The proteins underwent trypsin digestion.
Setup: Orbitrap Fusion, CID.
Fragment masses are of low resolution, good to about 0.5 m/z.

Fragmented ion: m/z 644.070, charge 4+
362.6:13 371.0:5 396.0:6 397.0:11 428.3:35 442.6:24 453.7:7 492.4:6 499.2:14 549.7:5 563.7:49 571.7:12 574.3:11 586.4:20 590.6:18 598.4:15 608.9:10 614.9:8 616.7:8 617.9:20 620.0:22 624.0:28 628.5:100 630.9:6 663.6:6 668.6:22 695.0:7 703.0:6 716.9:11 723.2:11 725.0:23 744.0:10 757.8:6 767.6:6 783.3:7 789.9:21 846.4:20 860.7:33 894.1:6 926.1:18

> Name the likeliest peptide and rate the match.
[TMT6plex]-DAGLHC[Carbamidomethyl]LELGHTGEAGPHAM[Oxidation]VR [99%]

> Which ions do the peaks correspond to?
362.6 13 b5^2
371.0 5 ?
396.0 6 ?
397.0 11 ?
428.3 35 ?
442.6 24 b6^2
453.7 7 ?
492.4 6 ?
499.2 14 ?
549.7 5 ?
563.7 49 b8^2
571.7 12 y11^2
574.3 11 b14^3
586.4 20 b4
590.6 18 ?
598.4 15 ?
608.9 10 ?
614.9 8 ?
616.7 8 ?
617.9 20 y17^3
620.0 22 b9^2
624.0 28 ?
628.5 100 ?
630.9 6 y12-H2O^2
663.6 6 ?
668.6 22 y13^2
695.0 7 ?
703.0 6 ?
716.9 11 b11^2
723.2 11 b5
725.0 23 y14^2
744.0 10 y21^3
757.8 6 ?
767.6 6 ?
783.3 7 y7
789.9 21 ?
846.4 20 y16^2
860.7 33 b14^2
894.1 6 ?
926.1 18 y17^2

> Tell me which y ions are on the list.
y7, y11, y13, y14, y16, y17 and y21.

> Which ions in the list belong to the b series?
b4, b5, b6, b8, b9, b11 and b14.